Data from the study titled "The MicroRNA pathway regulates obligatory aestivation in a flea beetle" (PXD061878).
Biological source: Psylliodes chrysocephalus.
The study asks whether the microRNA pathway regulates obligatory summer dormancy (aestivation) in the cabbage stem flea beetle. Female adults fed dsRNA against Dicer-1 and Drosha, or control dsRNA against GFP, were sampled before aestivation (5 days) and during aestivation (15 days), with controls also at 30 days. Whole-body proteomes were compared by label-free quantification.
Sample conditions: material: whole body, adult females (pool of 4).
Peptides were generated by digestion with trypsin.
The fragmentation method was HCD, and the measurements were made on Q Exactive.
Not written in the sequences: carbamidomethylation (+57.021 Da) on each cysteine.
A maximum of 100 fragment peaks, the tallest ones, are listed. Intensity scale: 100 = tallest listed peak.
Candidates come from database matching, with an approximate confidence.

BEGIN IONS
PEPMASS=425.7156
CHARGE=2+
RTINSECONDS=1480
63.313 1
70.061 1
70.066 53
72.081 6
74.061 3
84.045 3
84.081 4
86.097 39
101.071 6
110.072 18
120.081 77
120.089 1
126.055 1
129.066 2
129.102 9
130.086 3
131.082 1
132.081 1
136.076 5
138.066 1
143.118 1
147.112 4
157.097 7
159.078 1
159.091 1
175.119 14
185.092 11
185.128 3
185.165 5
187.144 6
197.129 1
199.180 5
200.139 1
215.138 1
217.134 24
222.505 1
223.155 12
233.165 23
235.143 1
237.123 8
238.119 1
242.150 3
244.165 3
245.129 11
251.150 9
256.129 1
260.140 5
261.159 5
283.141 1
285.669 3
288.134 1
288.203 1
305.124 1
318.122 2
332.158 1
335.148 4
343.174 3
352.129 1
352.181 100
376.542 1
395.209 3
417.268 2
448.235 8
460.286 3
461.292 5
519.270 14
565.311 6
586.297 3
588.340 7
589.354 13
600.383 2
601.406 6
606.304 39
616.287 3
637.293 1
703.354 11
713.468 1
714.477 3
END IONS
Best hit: FPGCTIR (uncertain, 60%)
Ions assigned: immonium P (70.066), immonium T (74.061), immonium L/I (86.097), immonium F (120.081), y1 (175.119), internal TI-CO (187.144), internal TI-H2O (197.129), internal TI (215.138), a2 (217.134), b2 (245.129), y2 (288.203), y6-H2O++ (343.174), y6++ (352.181), y5 (606.304), y6 (703.354)